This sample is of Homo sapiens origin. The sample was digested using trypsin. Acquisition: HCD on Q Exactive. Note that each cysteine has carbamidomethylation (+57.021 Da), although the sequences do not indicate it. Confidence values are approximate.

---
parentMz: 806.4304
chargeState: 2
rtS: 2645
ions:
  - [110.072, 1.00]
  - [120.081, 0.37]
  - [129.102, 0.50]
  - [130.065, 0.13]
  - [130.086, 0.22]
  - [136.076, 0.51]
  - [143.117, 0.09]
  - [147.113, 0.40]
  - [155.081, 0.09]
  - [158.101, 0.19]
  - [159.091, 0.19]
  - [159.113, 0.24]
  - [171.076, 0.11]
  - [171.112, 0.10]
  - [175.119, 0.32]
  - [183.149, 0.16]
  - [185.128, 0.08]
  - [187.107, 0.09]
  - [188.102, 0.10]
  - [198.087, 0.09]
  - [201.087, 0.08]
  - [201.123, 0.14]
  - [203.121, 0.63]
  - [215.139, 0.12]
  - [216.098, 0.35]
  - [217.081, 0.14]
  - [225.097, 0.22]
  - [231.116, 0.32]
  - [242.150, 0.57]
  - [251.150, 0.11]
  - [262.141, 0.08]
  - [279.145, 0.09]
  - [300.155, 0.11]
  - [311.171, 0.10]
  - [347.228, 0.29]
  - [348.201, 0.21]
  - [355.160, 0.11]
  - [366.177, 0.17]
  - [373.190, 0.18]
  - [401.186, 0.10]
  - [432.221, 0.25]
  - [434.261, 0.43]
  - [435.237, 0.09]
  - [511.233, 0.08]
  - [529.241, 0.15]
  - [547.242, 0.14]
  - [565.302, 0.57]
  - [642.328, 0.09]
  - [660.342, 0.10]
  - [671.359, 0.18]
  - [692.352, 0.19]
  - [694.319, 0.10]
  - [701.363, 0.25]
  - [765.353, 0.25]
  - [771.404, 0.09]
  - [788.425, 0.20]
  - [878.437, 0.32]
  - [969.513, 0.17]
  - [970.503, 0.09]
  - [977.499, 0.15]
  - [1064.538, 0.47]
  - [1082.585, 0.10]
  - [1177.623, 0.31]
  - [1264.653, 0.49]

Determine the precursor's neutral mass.
Taking the proton mass 1.00728 off the m/z and then multiplying by 2 gives 1610.846 Da.

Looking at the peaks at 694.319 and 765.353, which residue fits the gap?
The separation is 71.034, consistent with alanine (A) at residue mass 71.037.

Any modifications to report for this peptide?
No, none.

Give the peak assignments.
y1 +R 175.119
y3 +QE 432.221
y4 +D 547.242
y5 +F 694.319
y6 +A 765.353
y7 +L 878.437
y8 +V 977.499
y9 +S 1064.538
y10 +L 1177.623
y11 +S 1264.653
y12++ +H 701.363
b3 +PLH 348.201
b4 +S 435.237
y4-H2O 529.241
y12-H2O++ 692.352
a2 183.149
imm H 110.072
imm F 120.081

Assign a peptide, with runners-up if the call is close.
PLHSLSVLAFDQER
Estimated confidence: 99%
Not ruled out: none